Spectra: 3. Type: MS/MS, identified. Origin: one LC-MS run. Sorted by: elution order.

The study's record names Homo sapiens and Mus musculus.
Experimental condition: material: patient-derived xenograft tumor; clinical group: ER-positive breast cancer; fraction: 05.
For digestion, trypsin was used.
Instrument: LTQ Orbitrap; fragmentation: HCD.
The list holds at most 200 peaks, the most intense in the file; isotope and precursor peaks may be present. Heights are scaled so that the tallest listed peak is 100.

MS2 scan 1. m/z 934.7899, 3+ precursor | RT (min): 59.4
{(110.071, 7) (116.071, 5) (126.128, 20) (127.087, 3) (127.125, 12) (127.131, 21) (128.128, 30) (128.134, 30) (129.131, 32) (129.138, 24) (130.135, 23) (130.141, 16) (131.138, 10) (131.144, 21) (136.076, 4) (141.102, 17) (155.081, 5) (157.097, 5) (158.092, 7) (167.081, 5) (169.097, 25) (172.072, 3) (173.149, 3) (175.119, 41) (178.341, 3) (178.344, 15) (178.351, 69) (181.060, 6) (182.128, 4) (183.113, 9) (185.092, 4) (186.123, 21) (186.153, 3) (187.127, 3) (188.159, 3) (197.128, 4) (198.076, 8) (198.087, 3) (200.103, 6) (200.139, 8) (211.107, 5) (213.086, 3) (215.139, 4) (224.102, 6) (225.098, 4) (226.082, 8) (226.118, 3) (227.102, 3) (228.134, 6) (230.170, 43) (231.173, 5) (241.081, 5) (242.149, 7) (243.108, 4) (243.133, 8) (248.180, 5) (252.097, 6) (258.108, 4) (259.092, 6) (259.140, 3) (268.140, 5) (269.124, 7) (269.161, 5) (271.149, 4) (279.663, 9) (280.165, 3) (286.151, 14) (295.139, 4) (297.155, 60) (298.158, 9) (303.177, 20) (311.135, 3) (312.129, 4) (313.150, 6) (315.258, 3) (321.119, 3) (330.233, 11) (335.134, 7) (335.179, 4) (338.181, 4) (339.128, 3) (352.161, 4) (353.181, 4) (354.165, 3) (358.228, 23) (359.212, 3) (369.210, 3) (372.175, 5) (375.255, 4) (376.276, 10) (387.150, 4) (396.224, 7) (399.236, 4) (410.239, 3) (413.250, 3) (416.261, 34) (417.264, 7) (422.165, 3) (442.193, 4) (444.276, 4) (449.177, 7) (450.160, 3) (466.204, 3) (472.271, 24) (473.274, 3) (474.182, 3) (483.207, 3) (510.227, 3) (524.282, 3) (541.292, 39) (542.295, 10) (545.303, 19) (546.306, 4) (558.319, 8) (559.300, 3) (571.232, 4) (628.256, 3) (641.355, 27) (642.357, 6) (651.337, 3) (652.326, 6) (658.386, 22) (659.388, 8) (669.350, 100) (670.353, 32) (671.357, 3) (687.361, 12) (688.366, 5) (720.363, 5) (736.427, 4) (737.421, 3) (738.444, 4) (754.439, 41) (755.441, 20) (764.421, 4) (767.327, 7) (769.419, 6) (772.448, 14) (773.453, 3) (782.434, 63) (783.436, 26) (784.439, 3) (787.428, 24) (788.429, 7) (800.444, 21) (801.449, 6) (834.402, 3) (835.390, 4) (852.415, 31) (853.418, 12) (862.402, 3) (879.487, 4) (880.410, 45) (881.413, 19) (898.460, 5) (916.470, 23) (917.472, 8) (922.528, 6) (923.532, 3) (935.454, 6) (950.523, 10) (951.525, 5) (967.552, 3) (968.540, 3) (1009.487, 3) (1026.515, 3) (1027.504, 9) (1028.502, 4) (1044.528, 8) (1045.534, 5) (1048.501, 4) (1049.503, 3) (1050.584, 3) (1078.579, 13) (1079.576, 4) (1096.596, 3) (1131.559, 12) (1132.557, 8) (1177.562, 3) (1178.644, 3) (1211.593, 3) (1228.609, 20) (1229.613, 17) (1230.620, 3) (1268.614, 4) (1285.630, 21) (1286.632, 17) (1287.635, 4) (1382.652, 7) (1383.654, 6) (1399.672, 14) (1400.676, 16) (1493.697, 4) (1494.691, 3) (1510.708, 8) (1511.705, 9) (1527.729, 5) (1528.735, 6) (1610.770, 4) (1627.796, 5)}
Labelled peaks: 175.119 is y1, 303.177 is y2, 416.261 is y3, 545.303 is y4, 658.386 is y5, 787.428 is y6, 916.470 is y7, 1044.528 is y8, 1131.559 is y9, 1228.609 is y10, 1285.630 is y11, 1399.672 is y12, 1527.729 is y13, 358.228 is b1, 472.271 is b2, 767.327 is b4, 880.410 is b5, 1048.501 is b7, 158.092 is y1-NH3, 286.151 is y2-NH3, 399.236 is y3-NH3, 641.355 is y5-NH3, 769.419 is y6-H2O, 898.460 is y7-H2O, 1026.515 is y8-H2O, 1027.504 is y8-NH3, 1211.593 is y10-NH3, 1268.614 is y11-NH3, 1382.652 is y12-NH3, 1510.708 is y13-NH3, 541.292 is b3-H3PO4, 669.350 is b4-H3PO4, 782.434 is b5-H3PO4, 862.402 is b5-H2O, 879.487 is b6-H3PO4, 950.523 is b7-H3PO4, 1078.579 is b8-H3PO4, 330.233 is a1, 444.276 is a2, 852.415 is a5, 127.087 is int. GP-CO, 141.102 is int. PA-CO, 155.081 is int. GP, 157.097 is int. PS-CO, 167.081 is int. PS-H2O, 169.097 is int. PA, 172.072 is int. NG, 185.092 is int. PS, 200.103 is int. AQ, 200.139 is int. QV-CO, 215.139 is int. EL-CO, 228.134 is int. QV, 241.081 is int. EE-H2O, 242.149 is int. QL, 243.108 is int. QN, 243.133 is int. EL, 258.108 is int. QE, 259.092 is int. EE, 269.124 is int. NGP, 295.139 is int. PSQ-H2O, 297.155 is int. PAQ, 313.150 is int. PSQ, 354.165 is int. EEL-H2O, 372.175 is int. EEL, 387.150 is int. QEE, 396.224 is int. PAQV, 410.239 is int. QLPA, 442.193 is int. PSQE, 474.182 is int. SQEE, 524.282 is int. PAQVQ, 571.232 is int. PSQEE, 230.170 is cleaved tag, 126.128 is reporter ion, 127.125 is reporter ion, 127.131 is reporter ion, 128.128 is reporter ion, 128.134 is reporter ion, 129.131 is reporter ion, 129.138 is reporter ion, 130.135 is reporter ion, 130.141 is reporter ion, 131.138 is reporter ion, 131.144 is reporter ion, 231.173 is cleaved tag iso1, 298.158 is int. PAQ iso1, 417.264 is y3 iso1, 473.274 is b2 iso1, 542.295 is b3-H3PO4 iso1, 546.306 is y4 iso1, 642.357 is y5-NH3 iso1, 659.388 is y5 iso1, 670.353 is b4-H3PO4 iso1, 671.357 is b4-H3PO4 iso2, 783.436 is b5-H3PO4 iso1, 784.439 is b5-H3PO4 iso2, 788.429 is y6 iso1, 853.418 is a5 iso1, 881.413 is b5 iso1, 917.472 is y7 iso1, 951.525 is b7-H3PO4 iso1, 1028.502 is y8-NH3 iso1, 1045.534 is y8 iso1, 1049.503 is b7 iso1, 1079.576 is b8-H3PO4 iso1, 1132.557 is y9 iso1, 1229.613 is y10 iso1, 1230.620 is y10 iso2, 1286.632 is y11 iso1, 1287.635 is y11 iso2, 1383.654 is y12-NH3 iso1, 1400.676 is y12 iso1, 1511.705 is y13-NH3 iso1, 1528.735 is y13 iso1
Likeliest peptide: (+229.16)-QNS(+79.97)QLPAQVQNGPSQEELEIQR
ID confidence: 99%
Competing matches: none
Calculated monoisotopic mass: 2801.3548 Da
Observed mass: 2801.348 Da

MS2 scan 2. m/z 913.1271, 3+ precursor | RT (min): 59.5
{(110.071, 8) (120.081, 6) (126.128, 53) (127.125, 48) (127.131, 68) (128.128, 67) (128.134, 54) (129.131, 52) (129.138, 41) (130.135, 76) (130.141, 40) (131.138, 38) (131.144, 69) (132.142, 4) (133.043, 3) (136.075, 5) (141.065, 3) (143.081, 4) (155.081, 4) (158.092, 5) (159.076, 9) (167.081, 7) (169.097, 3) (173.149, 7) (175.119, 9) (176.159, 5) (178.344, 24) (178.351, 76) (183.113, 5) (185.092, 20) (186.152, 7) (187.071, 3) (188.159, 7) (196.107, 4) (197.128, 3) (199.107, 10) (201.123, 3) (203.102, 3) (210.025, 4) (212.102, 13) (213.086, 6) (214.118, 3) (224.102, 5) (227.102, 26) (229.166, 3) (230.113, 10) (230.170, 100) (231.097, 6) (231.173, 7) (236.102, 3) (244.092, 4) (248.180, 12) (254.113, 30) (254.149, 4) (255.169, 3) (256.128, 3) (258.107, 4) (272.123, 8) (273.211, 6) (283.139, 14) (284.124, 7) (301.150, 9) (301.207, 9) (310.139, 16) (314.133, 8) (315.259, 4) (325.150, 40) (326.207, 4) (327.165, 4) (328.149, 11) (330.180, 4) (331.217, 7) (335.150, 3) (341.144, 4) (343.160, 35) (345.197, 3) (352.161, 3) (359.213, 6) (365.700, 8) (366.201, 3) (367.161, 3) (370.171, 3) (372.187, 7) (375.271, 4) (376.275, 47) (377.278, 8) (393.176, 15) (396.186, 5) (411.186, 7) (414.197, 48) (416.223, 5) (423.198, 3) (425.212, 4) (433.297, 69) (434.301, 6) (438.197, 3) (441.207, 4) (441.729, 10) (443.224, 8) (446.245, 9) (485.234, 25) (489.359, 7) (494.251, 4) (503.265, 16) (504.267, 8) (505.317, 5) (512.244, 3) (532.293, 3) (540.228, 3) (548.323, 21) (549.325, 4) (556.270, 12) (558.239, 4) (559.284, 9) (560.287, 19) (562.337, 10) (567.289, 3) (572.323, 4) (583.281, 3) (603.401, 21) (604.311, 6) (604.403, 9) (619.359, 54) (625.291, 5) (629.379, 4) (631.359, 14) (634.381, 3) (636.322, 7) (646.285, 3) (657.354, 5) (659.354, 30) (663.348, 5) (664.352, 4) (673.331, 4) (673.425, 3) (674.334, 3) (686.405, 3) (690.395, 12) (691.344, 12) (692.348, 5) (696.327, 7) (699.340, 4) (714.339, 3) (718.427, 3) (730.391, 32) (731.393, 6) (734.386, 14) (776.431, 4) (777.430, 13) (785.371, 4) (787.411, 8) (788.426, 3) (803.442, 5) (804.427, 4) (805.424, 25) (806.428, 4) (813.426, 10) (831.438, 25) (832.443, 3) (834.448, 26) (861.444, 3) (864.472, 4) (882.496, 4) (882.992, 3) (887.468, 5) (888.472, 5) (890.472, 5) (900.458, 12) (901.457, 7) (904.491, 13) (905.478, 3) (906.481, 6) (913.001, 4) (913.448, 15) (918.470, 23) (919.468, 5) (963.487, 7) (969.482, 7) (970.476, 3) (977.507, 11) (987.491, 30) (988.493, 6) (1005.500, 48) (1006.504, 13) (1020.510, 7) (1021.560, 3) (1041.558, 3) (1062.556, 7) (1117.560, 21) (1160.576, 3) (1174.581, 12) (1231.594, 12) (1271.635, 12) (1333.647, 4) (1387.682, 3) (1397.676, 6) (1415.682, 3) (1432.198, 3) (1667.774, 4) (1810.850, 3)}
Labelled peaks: 376.275 is y1, 433.297 is y2, 548.323 is y3, 619.359 is y4, 734.386 is y5, 805.424 is y6, 904.491 is y7, 1062.556 is y9, 331.217 is b1, 446.245 is b2, 560.287 is b3, 659.354 is b4, 730.391 is b5, 831.438 is b6, 918.470 is b7, 1005.500 is b8, 1231.594 is b10, 787.411 is y6-H2O, 887.468 is y7-NH3, 813.426 is b6-H2O, 900.458 is b7-H2O, 987.491 is b8-H2O, 1415.682 is b12-H2O, 532.293 is a3, 631.359 is a4, 803.442 is a6, 890.472 is a7, 977.507 is a8, 244.092 is int. AN(+0.98)G, 254.113 is int. SSP-H2O, 258.107 is int. ADA, 272.123 is int. SSP, 310.139 is int. PET-H2O, 314.133 is int. SPE, 328.149 is int. PET, 558.239 is int. PETTE, 230.170 is cleaved tag, 126.128 is reporter ion, 127.125 is reporter ion, 127.131 is reporter ion, 128.128 is reporter ion, 128.134 is reporter ion, 129.131 is reporter ion, 129.138 is reporter ion, 130.135 is reporter ion, 130.141 is reporter ion, 131.138 is reporter ion, 131.144 is reporter ion, 132.142 is reporter ion iso1, 231.173 is cleaved tag iso1, 377.278 is y1 iso1, 434.301 is y2 iso1, 549.325 is y3 iso1, 731.393 is b5 iso1, 806.428 is y6 iso1, 832.443 is b6 iso1, 888.472 is y7-NH3 iso1, 901.457 is b7-H2O iso1, 919.468 is b7 iso1, 988.493 is b8-H2O iso1, 1006.504 is b8 iso1
Likeliest peptide: (+229.16)-TDNVATSSPETTEISAVADAN(+0.98)GK(+229.16)
ID confidence: 99%
Competing matches: none
Calculated monoisotopic mass: 2736.3707 Da
Observed mass: 2736.359 Da

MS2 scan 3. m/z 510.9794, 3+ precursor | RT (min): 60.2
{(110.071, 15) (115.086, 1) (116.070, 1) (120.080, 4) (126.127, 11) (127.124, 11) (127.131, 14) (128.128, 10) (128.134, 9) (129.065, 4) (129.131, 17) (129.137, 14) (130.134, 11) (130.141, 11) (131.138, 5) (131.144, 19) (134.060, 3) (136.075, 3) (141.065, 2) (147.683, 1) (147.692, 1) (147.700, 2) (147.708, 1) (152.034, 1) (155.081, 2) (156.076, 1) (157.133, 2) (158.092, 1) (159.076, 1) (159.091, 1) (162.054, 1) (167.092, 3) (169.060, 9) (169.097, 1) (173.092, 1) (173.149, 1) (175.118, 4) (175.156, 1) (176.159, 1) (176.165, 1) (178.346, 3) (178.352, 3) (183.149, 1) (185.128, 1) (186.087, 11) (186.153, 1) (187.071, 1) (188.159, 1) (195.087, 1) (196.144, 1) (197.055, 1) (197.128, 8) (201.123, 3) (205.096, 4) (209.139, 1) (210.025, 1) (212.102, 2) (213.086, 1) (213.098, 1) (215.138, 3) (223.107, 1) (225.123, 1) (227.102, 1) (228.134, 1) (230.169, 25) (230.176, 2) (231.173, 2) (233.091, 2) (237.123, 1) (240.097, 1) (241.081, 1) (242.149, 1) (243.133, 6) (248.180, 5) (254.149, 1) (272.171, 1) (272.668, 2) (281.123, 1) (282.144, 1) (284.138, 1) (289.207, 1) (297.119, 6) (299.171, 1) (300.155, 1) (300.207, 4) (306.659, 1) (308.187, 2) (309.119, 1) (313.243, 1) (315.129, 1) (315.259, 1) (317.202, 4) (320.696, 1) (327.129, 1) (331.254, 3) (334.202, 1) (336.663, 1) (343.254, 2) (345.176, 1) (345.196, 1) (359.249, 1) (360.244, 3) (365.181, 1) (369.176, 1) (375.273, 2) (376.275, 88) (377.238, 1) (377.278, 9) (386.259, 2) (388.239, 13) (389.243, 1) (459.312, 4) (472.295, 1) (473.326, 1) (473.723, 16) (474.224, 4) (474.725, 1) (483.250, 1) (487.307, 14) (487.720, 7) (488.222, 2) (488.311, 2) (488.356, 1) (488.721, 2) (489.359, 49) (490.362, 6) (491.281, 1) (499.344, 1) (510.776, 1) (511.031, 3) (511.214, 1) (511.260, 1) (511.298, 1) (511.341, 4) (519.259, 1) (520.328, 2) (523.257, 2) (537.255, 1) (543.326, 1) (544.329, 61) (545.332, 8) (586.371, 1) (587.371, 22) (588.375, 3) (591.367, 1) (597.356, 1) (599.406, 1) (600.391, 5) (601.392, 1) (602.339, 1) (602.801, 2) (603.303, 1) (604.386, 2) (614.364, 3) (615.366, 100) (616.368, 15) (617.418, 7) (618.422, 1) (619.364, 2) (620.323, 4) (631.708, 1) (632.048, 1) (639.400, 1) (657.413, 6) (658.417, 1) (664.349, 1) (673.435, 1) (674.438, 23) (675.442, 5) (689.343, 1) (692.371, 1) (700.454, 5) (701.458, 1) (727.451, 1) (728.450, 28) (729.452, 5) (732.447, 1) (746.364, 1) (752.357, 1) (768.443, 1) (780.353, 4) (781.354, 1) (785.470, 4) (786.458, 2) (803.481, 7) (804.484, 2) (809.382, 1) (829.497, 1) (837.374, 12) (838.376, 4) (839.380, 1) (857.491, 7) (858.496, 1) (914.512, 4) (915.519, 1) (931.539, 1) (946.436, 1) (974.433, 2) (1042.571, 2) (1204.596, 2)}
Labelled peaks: 376.275 is y1, 489.359 is y2, 617.418 is y3, 674.438 is y4, 803.481 is y5, 317.202 is b1, 388.239 is b2, 487.307 is b3, 544.329 is b4, 615.366 is b5, 728.450 is b6, 857.491 is b7, 914.512 is b8, 1042.571 is b9, 359.249 is y1-NH3, 599.406 is y3-H2O, 600.391 is y3-NH3, 657.413 is y4-NH3, 785.470 is y5-H2O, 786.458 is y5-NH3, 597.356 is b5-H2O, 289.207 is a1, 360.244 is a2, 459.312 is a3, 587.371 is a5, 700.454 is a6, 829.497 is a7, 129.065 is int. GA, 157.133 is int. AL-CO, 158.092 is int. GQ-CO, 159.076 is int. EG-CO, 169.060 is int. EG-H2O, 185.128 is int. AL, 186.087 is int. GQ, 187.071 is int. EG, 215.138 is int. LE-CO, 225.123 is int. LE-H2O, 228.134 is int. AVG, 242.149 is int. QL, 243.133 is int. LE, 282.144 is int. LEG-H2O, 297.119 is int. EGQ-H2O, 299.171 is int. GQL, 300.155 is int. LEG, 315.129 is int. EGQ, 230.169 is cleaved tag, 126.127 is reporter ion, 127.124 is reporter ion, 127.131 is reporter ion, 128.128 is reporter ion, 128.134 is reporter ion, 129.131 is reporter ion, 129.137 is reporter ion, 130.134 is reporter ion, 130.141 is reporter ion, 131.138 is reporter ion, 131.144 is reporter ion, 231.173 is cleaved tag iso1, 377.278 is y1 iso1, 389.243 is b2 iso1, 488.311 is b3 iso1, 490.362 is y2 iso1, 545.332 is b4 iso1, 588.375 is a5 iso1, 601.392 is y3-NH3 iso1, 616.368 is b5 iso1, 618.422 is y3 iso1, 658.417 is y4-NH3 iso1, 675.442 is y4 iso1, 701.458 is a6 iso1, 729.452 is b6 iso1, 804.484 is y5 iso1, 858.496 is b7 iso1, 915.519 is b8 iso1
Likeliest peptide: (+229.16)-SAVGALEGQLK(+229.16)
ID confidence: 99%
Competing matches: none
Calculated monoisotopic mass: 1529.9183 Da
Observed mass: 1529.916 Da